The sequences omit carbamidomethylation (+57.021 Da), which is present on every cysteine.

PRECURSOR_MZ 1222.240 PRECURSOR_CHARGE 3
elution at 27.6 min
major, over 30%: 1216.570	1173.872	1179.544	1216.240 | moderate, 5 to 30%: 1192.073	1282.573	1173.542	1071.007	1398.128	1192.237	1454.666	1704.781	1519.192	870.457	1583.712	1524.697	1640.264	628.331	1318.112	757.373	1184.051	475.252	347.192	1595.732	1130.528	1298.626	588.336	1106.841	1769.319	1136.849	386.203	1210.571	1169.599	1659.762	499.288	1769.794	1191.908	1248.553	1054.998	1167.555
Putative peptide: KQELEEICHDLEARVEEEEERCQHLQAEK
Posterior probability: 0.99
Modifications: only the fixed ones; Formula: C150H242N46O57S2; Calculated monoisotopic mass: 3663.6893 Da; Backbone bonds with an ion: 18 of 28; Protein: Myosin-9 (MYH9, P35579); Residues: 910-938; Organism: Homo sapiens; Observed mass: 3663.698 Da; Order taken from the database: L11-E12, R14-E17, R21-H24, A27-K29
Matched peaks:
ion	m/z
y3	347.192
y4	475.252
y5	588.336
y10	1298.626
y17++	1071.007
y19++	1192.073
y21++	1318.112
y22++	1398.128
y23++	1454.666
y24++	1519.192
y25++	1583.712
y26++	1640.264
y27++	1704.781
y27+++	1136.849
y28+++	1179.544
b3	386.203
b4	499.288
b5	628.331
b6	757.373
b7	870.457
b9	1167.555
b10	1282.573
b12	1524.697
b13	1595.732
b17++	1054.998
b19++	1184.051
b20++	1248.553
b26++	1659.762
prec-H2O+++	1216.240
prec-NH3+++	1216.570

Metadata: Biological source: Homo sapiens. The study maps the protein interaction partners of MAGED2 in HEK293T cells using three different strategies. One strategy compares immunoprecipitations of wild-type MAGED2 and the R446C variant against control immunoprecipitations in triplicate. The sample: strain: HEK293T; material: cells; treatment: MAGED2 R446C bait; genotype: MAGED2 R446C. Proteins were subjected to digestion with trypsin. Fragmentation used: HCD.